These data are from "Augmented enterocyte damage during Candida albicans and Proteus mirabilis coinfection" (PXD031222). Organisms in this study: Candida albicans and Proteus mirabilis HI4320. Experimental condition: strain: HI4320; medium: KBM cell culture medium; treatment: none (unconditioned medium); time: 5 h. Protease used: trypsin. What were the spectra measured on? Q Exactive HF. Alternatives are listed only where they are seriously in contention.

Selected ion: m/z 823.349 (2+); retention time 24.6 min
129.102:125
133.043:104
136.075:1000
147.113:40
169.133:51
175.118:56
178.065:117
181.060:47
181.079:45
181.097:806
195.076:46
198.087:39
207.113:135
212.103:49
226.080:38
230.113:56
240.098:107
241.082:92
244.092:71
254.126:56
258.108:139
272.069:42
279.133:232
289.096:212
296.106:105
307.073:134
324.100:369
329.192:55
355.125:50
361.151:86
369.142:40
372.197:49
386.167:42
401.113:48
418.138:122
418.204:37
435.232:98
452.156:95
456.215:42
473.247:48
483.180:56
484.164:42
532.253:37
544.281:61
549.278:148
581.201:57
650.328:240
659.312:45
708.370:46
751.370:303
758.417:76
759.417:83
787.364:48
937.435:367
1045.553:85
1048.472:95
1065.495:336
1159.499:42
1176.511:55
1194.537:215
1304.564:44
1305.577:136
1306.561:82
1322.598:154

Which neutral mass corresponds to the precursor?
That works out to 1644.683 Da: (m/z − 1.00728) × 2.

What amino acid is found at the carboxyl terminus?
Residue: tyrosine (Y).

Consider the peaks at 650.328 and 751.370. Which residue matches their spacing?
That is a gap of 101.042, so it matches threonine (T) (residue mass 101.048).

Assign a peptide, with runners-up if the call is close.
- YC[Carbamidomethyl]QEQDATTNRPY, 99%

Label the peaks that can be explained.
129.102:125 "?"
133.043:104 "imm. C(cam)"
136.075:1000 "imm. Y"
147.113:40 "?"
169.133:51 "?"
175.118:56 "?"
178.065:117 "?"
181.060:47 "?"
181.079:45 "?"
181.097:806 "?"
195.076:46 "?"
198.087:39 "?"
207.113:135 "?"
212.103:49 "?"
226.080:38 "?"
230.113:56 "internal-QE-28"
240.098:107 "internal-QE-18"
241.082:92 "?"
244.092:71 "internal-QD"
254.126:56 "?"
258.108:139 "internal-QE"
272.069:42 "?"
279.133:232 "y2"
289.096:212 "internal-C[Carbamidomethyl]Q"
296.106:105 "a2"
307.073:134 "?"
324.100:369 "b2"
329.192:55 "?"
355.125:50 "?"
361.151:86 "?"
369.142:40 "?"
372.197:49 "internal-TNR"
386.167:42 "internal-QEQ"
401.113:48 "?"
418.138:122 "internal-C[Carbamidomethyl]QE"
418.204:37 "y3-17"
435.232:98 "y3"
452.156:95 "b3"
456.215:42 "?"
473.247:48 "internal-TTNR"
483.180:56 "?"
484.164:42 "?"
532.253:37 "y4-17"
544.281:61 "?"
549.278:148 "y4"
581.201:57 "b4"
650.328:240 "y5"
659.312:45 "?"
708.370:46 "?"
751.370:303 "y6"
758.417:76 "?"
759.417:83 "?"
787.364:48 "?"
937.435:367 "y8"
1045.553:85 "?"
1048.472:95 "y9-17"
1065.495:336 "y9"
1159.499:42 "?"
1176.511:55 "?"
1194.537:215 "y10"
1304.564:44 "?"
1305.577:136 "y11-17"
1306.561:82 "?"
1322.598:154 "y11"

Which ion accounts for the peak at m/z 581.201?
The ion b4 accounts for m/z 581.201: the first 4 residues (YCQE), charge 1+.